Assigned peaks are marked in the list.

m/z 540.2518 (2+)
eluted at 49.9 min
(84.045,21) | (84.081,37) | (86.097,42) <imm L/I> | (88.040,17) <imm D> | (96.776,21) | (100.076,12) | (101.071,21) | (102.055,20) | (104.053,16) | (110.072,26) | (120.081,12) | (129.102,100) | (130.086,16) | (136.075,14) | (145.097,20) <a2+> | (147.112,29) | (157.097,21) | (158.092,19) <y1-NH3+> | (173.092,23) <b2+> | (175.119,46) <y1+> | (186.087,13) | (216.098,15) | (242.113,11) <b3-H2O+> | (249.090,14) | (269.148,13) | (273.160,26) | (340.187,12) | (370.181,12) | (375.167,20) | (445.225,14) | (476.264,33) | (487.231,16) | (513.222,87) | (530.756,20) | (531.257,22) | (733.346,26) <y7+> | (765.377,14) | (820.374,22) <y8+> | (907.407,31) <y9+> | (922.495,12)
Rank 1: ATSSGSDALDR
Match probability: 0.90
Alternative assignments: -
Modifications: none; Formula: C41H70N14O20; Precursor error: -0.0 ppm; Backbone bonds with an ion: 4 of 10; Residues whose order the peaks leave open: A1-T2, G5-D10

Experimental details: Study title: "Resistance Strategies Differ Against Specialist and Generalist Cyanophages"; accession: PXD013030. Sample conditions: organism: Synechococcus; treatment: cyanophage infection. Proteins were cut into peptides with trypsin. Instrument used: Q Exactive. Fragmentation used: HCD.